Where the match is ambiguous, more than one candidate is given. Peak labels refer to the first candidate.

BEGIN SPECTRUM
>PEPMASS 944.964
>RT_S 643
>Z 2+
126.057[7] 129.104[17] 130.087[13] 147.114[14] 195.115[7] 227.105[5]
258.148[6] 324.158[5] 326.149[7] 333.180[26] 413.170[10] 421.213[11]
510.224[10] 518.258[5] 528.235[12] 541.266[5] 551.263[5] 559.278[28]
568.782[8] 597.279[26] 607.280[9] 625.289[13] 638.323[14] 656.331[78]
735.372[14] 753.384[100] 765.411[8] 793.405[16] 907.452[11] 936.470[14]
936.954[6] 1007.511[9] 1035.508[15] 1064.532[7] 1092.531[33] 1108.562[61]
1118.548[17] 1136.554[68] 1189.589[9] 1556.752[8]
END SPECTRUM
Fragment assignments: 129.104 [y1-H2O] | 130.087 [y1-NH3] | 147.114 [y1] | 195.115 [int. PP] | 227.105 [int. PE] | 258.148 [y2-H2O] | 324.158 [int. PPE] | 333.180 [y3] | 413.170 [int. PEGE] | 421.213 [int. PPPE] | 510.224 [int. PPEGE] | 518.258 [b10^2] | 541.266 [y5-H2O] | 559.278 [y5] | 568.782 [b11^2] | 597.279 [b6] | 607.280 [int. PPPEGE] | 638.323 [y6-H2O] | 656.331 [y6] | 735.372 [y7-H2O] | 753.384 [y7] | 765.411 [a8] | 793.405 [b8] | 907.452 [b9] | 1007.511 [a10] | 1035.508 [b10] | 1108.562 [a11] | 1118.548 [b11-H2O] | 1136.554 [b11] | 1556.752 [b15]
Best candidate: [Gln->pyro-Glu]-QGANSRPVNQTPPPEGEK, 0.99
Modifications: cyclisation to pyroglutamate on the N-terminus; Elemental formula: C79H125N25O29; Calculated mass: 1887.9075 Da; Share of listed intensity explained: 85%; Protein match: Tumor necrosis factor receptor superfamily member 16 (NGFR, P08138); Protein positions: 283-300; Species: Homo sapiens; Residues the ladder does not order: Q1-R6, P7-V8, P14-E15, G16-E17

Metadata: The sample was taken from Homo sapiens. enzyme=trypsin. Fragmentation used: HCD.